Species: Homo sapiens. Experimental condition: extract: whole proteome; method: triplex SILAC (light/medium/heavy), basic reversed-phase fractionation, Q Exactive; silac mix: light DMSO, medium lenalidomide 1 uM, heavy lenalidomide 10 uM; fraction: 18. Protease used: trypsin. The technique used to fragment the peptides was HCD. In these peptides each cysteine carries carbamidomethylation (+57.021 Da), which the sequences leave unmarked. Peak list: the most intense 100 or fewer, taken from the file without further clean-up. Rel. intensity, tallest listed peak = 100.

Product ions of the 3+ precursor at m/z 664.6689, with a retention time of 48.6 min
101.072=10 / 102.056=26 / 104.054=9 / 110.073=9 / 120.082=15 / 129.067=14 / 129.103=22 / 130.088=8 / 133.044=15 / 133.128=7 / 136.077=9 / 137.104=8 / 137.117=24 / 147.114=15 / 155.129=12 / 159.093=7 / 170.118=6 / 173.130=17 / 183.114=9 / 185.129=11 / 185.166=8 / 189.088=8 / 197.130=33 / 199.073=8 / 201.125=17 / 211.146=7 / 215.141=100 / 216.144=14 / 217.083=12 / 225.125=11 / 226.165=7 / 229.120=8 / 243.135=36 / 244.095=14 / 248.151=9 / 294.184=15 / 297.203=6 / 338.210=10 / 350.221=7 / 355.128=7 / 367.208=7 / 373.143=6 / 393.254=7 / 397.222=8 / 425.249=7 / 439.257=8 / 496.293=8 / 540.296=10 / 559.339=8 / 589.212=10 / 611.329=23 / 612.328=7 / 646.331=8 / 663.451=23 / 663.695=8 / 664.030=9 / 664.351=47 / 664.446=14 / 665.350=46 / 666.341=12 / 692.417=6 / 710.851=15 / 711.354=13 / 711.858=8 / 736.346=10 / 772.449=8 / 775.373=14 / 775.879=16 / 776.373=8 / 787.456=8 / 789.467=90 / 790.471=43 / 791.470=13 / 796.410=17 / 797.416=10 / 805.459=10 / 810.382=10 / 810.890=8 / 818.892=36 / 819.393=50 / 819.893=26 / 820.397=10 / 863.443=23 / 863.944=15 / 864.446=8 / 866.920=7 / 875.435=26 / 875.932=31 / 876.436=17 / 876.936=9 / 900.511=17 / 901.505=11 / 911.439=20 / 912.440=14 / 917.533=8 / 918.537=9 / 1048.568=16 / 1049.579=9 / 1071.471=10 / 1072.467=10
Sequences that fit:
- EILSEENEMQPNGKVFK, confident
Theoretical neutral mass: 1990.9670 Da; Precursor mass error: +9.0 ppm; Bonds covered: 12 of 16; Taxon: Homo sapiens; Order not fixed by the main ion series: E1-I2, N7-E8, N12-K14
Ions assigned: imm Q = 101.072, a1 = 102.056, imm M = 104.054, imm F = 120.082, y1-H2O = 129.103, y1-NH3 = 130.088, y1 = 147.114, internal-LS-CO = 173.130, internal-LS-H2O = 183.114, internal-SE-CO = 189.088, y3^2+ = 197.130, internal-SE-H2O = 199.073, internal-LS = 201.125, a2 = 215.141, a2 iso1 = 216.144, internal-SE = 217.083, b2-H2O = 225.125, b2 = 243.135, internal-EN = 244.095, y2 = 294.184, b3-H2O = 338.210, y3 = 393.254, internal-PNGK = 397.222, internal-PNGKV = 496.293, y11^2+ = 646.331, y6 = 692.417, y12^2+ = 710.851, y12^2+ iso1 = 711.354, y12^2+ iso2 = 711.858, y7-NH3 = 772.449, y13^2+ = 775.373, y13^2+ iso1 = 775.879, y7 = 789.467, y7 iso1 = 790.471, y7 iso2 = 791.470, y14-NH3^2+ = 810.382, y14-NH3^2+ iso1 = 810.890, y14^2+ = 818.892, y14^2+ iso1 = 819.393, y14^2+ iso2 = 819.893, y14^2+ iso3 = 820.397, y15-NH3^2+ = 866.920, y15^2+ = 875.435, y15^2+ iso1 = 875.932, y15^2+ iso2 = 876.436, y15^2+ iso3 = 876.936, y8-NH3 = 900.511, y8 = 917.533, y8 iso1 = 918.537, y9 = 1048.568, y9 iso1 = 1049.579